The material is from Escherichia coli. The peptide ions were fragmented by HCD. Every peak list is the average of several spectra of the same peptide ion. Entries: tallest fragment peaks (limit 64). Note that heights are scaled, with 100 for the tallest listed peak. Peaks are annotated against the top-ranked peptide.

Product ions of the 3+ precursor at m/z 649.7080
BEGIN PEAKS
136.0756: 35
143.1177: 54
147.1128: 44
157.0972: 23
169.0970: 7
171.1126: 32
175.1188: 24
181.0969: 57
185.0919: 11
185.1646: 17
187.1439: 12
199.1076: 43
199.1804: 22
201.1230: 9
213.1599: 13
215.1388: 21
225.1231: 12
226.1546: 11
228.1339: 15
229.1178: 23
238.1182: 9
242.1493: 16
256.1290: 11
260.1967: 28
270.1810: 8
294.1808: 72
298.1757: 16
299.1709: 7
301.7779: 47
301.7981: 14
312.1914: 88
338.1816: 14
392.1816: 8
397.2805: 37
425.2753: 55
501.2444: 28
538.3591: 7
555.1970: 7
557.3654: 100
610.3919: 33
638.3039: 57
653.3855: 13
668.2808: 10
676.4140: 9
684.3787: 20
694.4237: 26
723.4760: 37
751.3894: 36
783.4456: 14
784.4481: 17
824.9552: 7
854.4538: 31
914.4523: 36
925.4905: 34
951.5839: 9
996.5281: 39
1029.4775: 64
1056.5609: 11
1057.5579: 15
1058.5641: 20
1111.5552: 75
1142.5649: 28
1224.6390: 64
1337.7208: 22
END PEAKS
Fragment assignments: 557.3654: y(5)+, 312.1914: internal PTL, 1111.5552: y(10)+, 294.1808: internal PTL-H2O, 1224.6390: y(11)+, 425.2753: internal PTLI, 143.1177: a(2)+, 147.1128: y(1)+, 996.5281: y(9)+, 723.4760: b(7)+, 925.4905: y(8)+, 610.3919: b(6)+, 171.1126: b(2)+, 854.4538: y(7)+, 260.1967: y(2)+, 694.4237: y(6)+, 1337.7208: y(12)+, 298.1757: internal PSI, 653.3855: internal PTLIID, 187.1439: y(3)++, 951.5839: b(9)+, 676.4140: y(6)-H2O+, 270.1810: y(5)-H2O++, 538.3591: internal PTLII, 824.9552: y(15)++
Top hit: GIKPTLIIDAAC[Carbamidomethyl]HPSILK [confident, 99%]
Mods: carbamidomethylation on C12
Elemental formula: C88H151N23O24S
Theoretical neutral mass: 1946.1023 Da
Bonds covered: 13 of 17
Taxon: Escherichia coli